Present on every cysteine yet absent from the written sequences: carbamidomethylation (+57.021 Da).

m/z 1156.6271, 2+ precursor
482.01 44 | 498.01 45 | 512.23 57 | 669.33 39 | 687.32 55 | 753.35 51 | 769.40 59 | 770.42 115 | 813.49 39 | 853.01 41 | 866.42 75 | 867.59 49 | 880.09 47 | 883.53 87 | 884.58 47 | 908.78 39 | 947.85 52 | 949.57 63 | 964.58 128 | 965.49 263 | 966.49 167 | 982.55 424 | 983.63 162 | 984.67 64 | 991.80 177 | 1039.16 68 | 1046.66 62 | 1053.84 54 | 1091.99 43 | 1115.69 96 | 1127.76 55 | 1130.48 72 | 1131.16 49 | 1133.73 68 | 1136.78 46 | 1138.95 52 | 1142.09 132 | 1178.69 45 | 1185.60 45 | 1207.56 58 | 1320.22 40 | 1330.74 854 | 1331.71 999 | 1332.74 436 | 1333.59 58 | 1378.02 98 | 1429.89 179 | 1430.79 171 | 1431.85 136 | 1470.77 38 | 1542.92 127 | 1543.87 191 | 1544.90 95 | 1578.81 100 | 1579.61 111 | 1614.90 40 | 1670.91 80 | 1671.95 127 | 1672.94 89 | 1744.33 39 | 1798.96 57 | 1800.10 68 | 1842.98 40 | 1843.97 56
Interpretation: NSALQGAGALVPTSFEGLEPLIK, probability 90%
Modifications: none
Formula: C104H170N26O33
Share of listed intensity explained: 48%
Observed mass: 2311.240 Da
Order not fixed by the main ion series: N1-Q5, G6-A7, G8-A9, P12-E16, G17-E19, P20-K23
Explained peaks: 1330.74 y12, 982.55 b11, 965.49 b11-NH3, 1543.87 b16, 1429.89 y13, 1430.79 y13 iso1, 966.49 b11-NH3 iso1, 983.63 b11 iso1, 964.58 b11-H2O, 1542.92 y14, 770.42 b9, 1115.69 y10-NH3, 1544.90 b16 iso1, 883.53 b10, 1670.91 y16, 866.42 b10-NH3, 1800.10 y18 iso1, 769.40 y7, 1798.96 y18, 1843.97 b19 iso1, 753.35 b9-NH3, 867.59 b10-NH3 iso1, 884.58 b10 iso1, 1842.98 b19

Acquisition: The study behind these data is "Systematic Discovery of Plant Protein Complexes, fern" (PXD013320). Species: Ceratopteris richardii. Sample conditions: run type: fraction series; material: frond extract; extract: native extract, size exclusion chromatography. Proteins were cut into peptides with trypsin. Spectra were acquired on Orbitrap Fusion. Fragment masses are of low resolution, good to about 0.5 m/z.